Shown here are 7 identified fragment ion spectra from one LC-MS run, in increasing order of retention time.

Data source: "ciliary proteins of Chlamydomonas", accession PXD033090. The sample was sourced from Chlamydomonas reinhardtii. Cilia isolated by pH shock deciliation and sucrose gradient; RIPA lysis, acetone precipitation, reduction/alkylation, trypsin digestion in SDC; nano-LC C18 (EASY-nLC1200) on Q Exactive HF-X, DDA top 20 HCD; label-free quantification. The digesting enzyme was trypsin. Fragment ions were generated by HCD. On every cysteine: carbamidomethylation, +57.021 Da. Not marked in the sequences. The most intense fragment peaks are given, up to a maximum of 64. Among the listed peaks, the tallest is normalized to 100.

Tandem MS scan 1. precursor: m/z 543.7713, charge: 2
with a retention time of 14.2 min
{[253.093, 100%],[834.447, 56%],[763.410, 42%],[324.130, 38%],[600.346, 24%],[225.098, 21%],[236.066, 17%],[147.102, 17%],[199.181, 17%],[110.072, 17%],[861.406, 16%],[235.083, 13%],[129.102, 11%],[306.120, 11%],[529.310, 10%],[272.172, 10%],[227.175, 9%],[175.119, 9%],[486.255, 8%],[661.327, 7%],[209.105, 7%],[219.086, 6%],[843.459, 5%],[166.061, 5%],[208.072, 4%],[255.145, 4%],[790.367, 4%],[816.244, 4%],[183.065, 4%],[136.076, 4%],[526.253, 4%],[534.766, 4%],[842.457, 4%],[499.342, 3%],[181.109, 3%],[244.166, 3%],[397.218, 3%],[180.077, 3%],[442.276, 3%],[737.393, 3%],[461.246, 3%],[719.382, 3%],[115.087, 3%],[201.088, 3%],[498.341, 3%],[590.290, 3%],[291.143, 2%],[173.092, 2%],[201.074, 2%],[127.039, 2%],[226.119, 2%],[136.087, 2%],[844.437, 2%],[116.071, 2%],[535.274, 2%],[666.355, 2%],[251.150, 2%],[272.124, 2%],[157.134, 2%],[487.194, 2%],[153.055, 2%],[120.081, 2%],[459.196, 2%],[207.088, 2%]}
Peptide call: DHAYASGIRP (99%)
Mass error: +2.4 ppm
Share of listed intensity explained: 65%
Bonds covered: 8 of 9
Peak annotations: {"110.072": "imm. H", "116.071": "y1", "136.076": "imm. Y", "181.109": "internal-HA-CO", "209.105": "internal-HA", "225.098": "a2", "235.083": "b2-H2O", "253.093": "b2", "255.145": "y2-NH3", "272.172": "y2", "306.120": "b3-H2O", "324.130": "b3", "442.276": "y4", "459.196": "a4", "486.255": "y9^2", "487.194": "b4", "529.310": "y5", "534.766": "prec-H2O^2", "600.346": "y6", "763.410": "y7", "834.447": "y8"}
Likely co-fragmented peptide: LLAEAEQSAR [z=2] - y1 175.119, b2 227.175, y4 461.246, y5 590.290, y6 661.327, y7 790.367, y8 861.406

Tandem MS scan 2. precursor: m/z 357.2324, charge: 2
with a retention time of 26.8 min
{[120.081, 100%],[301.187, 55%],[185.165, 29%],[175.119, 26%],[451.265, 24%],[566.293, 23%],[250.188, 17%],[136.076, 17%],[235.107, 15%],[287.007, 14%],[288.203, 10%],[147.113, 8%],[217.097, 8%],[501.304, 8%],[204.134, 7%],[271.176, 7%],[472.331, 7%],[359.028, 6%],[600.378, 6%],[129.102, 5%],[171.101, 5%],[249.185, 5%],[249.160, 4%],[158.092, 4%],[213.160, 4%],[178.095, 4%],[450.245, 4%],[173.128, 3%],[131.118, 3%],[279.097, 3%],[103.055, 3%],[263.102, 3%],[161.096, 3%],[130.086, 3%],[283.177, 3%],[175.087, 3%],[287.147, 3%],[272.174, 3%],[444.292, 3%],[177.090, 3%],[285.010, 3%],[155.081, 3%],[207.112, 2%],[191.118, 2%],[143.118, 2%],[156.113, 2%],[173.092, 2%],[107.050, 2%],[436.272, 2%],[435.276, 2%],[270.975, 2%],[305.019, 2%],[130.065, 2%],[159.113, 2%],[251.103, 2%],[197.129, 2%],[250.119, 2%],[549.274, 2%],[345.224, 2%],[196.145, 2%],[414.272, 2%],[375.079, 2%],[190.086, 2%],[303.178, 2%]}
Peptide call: LVSLPGK (99%)
Mass error: +2.7 ppm
Share of listed intensity explained: 24%
Bonds covered: 5 of 6
Peak annotations: {"129.102": "y1-H2O", "130.086": "y1-NH3", "147.113": "y1", "185.165": "a2", "204.134": "y2", "213.160": "b2", "283.177": "y3-H2O", "301.187": "y3", "414.272": "y4", "501.304": "y5"}

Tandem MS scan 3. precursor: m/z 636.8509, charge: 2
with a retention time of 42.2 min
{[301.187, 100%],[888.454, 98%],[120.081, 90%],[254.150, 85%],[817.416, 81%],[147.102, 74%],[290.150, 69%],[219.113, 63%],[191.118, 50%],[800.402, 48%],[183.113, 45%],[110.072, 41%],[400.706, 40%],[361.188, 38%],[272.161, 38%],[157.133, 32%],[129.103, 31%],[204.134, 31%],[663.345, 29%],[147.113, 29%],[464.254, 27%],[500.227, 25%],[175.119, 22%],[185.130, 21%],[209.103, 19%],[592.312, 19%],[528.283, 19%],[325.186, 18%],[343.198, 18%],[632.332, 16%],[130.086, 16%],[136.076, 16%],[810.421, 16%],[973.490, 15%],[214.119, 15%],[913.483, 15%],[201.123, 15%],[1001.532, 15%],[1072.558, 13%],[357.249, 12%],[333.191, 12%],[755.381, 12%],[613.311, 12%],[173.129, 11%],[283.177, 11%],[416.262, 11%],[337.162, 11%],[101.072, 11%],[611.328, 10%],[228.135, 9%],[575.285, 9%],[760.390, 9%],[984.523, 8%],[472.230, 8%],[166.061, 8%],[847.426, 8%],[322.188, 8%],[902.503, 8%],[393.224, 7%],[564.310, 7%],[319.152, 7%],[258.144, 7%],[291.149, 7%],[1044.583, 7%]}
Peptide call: LSAIAGQSELQR (99%)
Mass error: +3.0 ppm
Share of listed intensity explained: 29%
Bonds covered: 8 of 11
Peak annotations: {"101.072": "imm. Q", "173.129": "a2", "175.119": "y1", "183.113": "b2-H2O", "201.123": "b2", "254.150": "b3-H2O", "272.161": "b3", "343.198": "internal-SAIA", "416.262": "y3", "528.283": "y4-NH3", "632.332": "y5", "760.390": "y6", "817.416": "y7", "888.454": "y8", "1001.532": "y9"}
Likely co-fragmented peptide: FAAAIHAQYPGK [z=2] - y1 147.113, y2 204.134, b2 219.113, b3 290.150, y3 301.187, b4 361.188, y4 464.254, y5 592.312, b6 611.328, y6 663.345, y7 800.402, b8 810.421, y8 913.483, b9 973.490, y9 984.523

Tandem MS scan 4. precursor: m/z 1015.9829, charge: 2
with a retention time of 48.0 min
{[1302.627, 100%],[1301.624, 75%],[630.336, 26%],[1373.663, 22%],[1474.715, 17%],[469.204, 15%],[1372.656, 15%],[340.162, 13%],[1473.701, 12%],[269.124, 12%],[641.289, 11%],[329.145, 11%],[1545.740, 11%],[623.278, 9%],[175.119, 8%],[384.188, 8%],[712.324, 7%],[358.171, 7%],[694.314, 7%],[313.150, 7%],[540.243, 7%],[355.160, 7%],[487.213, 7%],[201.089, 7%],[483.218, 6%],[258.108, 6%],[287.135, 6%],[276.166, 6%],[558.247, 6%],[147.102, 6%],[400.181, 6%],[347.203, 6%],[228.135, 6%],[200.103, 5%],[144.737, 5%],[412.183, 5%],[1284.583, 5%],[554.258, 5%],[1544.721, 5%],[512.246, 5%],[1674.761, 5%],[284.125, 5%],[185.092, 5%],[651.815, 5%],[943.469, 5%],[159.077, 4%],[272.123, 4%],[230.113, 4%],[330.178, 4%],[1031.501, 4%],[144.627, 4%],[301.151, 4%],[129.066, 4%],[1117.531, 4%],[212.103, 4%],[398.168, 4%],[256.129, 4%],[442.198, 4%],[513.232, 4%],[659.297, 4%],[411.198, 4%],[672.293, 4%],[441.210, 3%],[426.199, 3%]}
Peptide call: SAAGAEATAPSSSGQQPWATR (99%)
Mass error: +2.9 ppm
Share of listed intensity explained: 75%
Bonds covered: 14 of 20
Peak annotations: {"129.066": "internal-AG", "159.077": "b2", "175.119": "y1", "185.092": "internal-PS", "200.103": "internal-AAG", "212.103": "b3-H2O", "230.113": "b3", "256.129": "internal-APS", "258.108": "internal-GAE", "269.124": "b4-H2O", "272.123": "internal-AEA", "276.166": "y2", "287.135": "b4", "329.145": "internal-AGAE", "330.178": "y3-NH3", "340.162": "b5-H2O", "347.203": "y3", "358.171": "b5", "411.198": "internal-GQQP", "469.204": "b6-H2O", "487.213": "b6", "540.243": "b7-H2O", "558.247": "b7", "630.336": "y5", "641.289": "b8-H2O", "659.297": "b8", "712.324": "b9-H2O", "943.469": "y8", "1117.531": "y10", "1284.583": "y12-NH3", "1301.624": "y12", "1302.627": "y12 isotope", "1372.656": "y13", "1373.663": "y13 isotope", "1473.701": "y14", "1474.715": "y14 isotope"}

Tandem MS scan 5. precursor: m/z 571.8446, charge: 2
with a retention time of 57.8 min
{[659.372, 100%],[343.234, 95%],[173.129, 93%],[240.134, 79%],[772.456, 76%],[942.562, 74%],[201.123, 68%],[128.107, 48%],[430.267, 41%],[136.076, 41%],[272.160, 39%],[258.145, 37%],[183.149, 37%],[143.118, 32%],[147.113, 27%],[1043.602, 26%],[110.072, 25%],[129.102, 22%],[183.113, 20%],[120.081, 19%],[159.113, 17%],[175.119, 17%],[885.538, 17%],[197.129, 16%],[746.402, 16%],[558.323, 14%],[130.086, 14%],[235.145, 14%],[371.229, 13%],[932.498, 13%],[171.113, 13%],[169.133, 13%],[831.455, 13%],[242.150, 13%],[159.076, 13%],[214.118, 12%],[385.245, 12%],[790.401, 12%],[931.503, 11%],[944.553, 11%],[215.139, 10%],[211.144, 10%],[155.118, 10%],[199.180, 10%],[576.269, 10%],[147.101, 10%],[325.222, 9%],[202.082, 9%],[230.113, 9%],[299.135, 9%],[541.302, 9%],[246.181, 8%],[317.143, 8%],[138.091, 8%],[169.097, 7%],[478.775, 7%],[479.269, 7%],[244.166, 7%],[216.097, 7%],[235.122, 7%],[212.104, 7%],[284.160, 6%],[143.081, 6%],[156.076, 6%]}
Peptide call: VTGLITQSPVK (99%)
Mass error: +3.5 ppm
Share of listed intensity explained: 71%
Bonds covered: 10 of 10
Peak annotations: {"129.102": "y1-H2O", "130.086": "y1-NH3", "143.118": "internal-GL-CO", "147.113": "y1", "159.076": "internal-TG", "169.133": "internal-PV-CO", "171.113": "internal-GL", "173.129": "a2", "183.113": "b2-H2O", "197.129": "internal-PV", "201.123": "b2", "212.104": "internal-TQ-H2O", "215.139": "internal-IT", "216.097": "internal-QS", "230.113": "internal-TQ", "240.134": "b3-H2O", "246.181": "y2", "258.145": "b3", "272.160": "internal-TGL", "284.160": "internal-SPV", "299.135": "internal-TQS-H2O", "317.143": "internal-TQS", "325.222": "y3-H2O", "343.234": "y3", "371.229": "b4", "385.245": "internal-TGLI", "430.267": "y4", "541.302": "y5-NH3", "558.323": "y5", "659.372": "y6", "772.456": "y7", "885.538": "y8", "942.562": "y9", "1043.602": "y10"}

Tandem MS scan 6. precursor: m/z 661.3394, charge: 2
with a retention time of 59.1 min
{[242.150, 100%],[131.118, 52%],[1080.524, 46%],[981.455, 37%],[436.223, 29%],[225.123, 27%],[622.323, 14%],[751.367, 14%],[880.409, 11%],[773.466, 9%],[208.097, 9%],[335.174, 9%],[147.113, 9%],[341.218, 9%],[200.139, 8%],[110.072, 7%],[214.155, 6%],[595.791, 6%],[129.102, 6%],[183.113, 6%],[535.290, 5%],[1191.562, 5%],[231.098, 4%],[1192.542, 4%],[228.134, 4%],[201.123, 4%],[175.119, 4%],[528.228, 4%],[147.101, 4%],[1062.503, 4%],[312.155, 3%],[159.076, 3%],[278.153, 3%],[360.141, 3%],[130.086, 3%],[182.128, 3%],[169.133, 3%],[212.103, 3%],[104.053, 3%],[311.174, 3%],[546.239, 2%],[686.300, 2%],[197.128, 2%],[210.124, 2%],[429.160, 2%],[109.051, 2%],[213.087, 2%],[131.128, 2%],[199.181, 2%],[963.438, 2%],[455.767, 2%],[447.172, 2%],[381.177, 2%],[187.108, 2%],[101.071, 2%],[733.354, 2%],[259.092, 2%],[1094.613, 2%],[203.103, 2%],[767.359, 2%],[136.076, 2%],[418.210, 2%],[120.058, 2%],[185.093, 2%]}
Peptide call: LQVTEESVTGMK (99%)
Mass error: +3.6 ppm
Share of listed intensity explained: 73%
Bonds covered: 10 of 11
Peak annotations: {"101.071": "imm. Q", "104.053": "imm. M", "129.102": "y1-H2O", "130.086": "y1-NH3", "147.113": "y1", "159.076": "internal-TG", "183.113": "internal-VT-H2O", "187.108": "internal-SV", "200.139": "internal-QV-CO", "201.123": "internal-VT", "203.103": "internal-TE-CO", "213.087": "internal-TE-H2O", "214.155": "a2", "225.123": "b2-NH3", "228.134": "internal-QV", "231.098": "internal-TE", "242.150": "b2", "259.092": "internal-EE", "278.153": "y2", "335.174": "y3", "341.218": "b3", "360.141": "internal-TEE", "418.210": "y4-H2O", "436.223": "y4", "447.172": "internal-TEES", "535.290": "y5", "595.791": "y11-H2O^2", "622.323": "y6", "733.354": "y7-H2O", "751.367": "y7", "880.409": "y8", "963.438": "y9-H2O", "981.455": "y9", "1080.524": "y10", "1191.562": "y11-NH3"}

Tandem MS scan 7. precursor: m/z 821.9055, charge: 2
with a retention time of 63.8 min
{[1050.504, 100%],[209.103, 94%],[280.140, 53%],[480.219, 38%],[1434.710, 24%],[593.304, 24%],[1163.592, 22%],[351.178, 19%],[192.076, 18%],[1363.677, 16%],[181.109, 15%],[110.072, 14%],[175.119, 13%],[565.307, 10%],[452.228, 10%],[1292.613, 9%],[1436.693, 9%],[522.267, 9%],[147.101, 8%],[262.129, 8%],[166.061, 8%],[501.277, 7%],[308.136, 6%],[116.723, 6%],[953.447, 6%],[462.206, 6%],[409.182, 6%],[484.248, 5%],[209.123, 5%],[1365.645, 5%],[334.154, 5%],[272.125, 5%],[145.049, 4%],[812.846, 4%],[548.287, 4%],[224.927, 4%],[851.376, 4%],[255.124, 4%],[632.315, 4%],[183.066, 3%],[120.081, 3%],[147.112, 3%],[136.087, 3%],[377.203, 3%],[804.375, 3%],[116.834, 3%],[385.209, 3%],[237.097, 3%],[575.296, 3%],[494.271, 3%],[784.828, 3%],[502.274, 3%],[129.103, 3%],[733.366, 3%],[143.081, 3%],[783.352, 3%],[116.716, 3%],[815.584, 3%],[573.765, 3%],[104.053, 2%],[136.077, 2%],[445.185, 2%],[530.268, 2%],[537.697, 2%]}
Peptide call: AHAAELPGYTMPSAAR (99%)
Mass error: +1.9 ppm
Share of listed intensity explained: 76%
Bonds covered: 10 of 15
Peak annotations: {"104.053": "imm. M", "110.072": "imm. H", "136.077": "imm. Y", "143.081": "internal-AA", "175.119": "y1", "181.109": "a2", "209.103": "b2", "262.129": "b3-H2O", "272.125": "internal-AAE", "280.140": "b3", "351.178": "b4", "385.209": "internal-AAEL", "409.182": "internal-HAAE", "452.228": "a5", "462.206": "b5-H2O", "480.219": "b5", "484.248": "y5-NH3", "501.277": "y5", "565.307": "a6", "575.296": "b6-H2O", "593.304": "b6", "632.315": "y6", "733.366": "y7", "953.447": "y9", "1050.504": "y10", "1163.592": "y11", "1363.677": "y13", "1434.710": "y14"}